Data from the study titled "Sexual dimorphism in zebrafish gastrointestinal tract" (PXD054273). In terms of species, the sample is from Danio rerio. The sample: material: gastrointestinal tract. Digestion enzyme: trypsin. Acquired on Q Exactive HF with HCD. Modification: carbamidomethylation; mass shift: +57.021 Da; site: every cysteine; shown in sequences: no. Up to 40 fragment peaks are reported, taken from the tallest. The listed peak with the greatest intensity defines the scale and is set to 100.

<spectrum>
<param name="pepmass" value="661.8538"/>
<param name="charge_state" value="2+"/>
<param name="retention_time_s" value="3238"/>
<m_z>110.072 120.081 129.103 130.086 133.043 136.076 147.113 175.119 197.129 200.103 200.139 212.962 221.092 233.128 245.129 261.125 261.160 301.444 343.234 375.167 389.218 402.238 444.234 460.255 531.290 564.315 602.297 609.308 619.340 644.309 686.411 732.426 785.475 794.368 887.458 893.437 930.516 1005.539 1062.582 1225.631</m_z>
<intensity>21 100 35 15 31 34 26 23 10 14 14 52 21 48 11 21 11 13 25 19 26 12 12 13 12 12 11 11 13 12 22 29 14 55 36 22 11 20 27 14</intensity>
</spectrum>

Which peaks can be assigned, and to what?
147.113 (y1), 343.234 (y3), 686.411 (y6), 785.475 (y7), 1062.582 (y9), 261.125 (b2), 375.167 (b3), 129.103 (y1-H2O), 130.086 (y1-NH3), 233.128 (a2), 136.076 (Imm-Y)

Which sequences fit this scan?
PYNYVTELPVK, 99%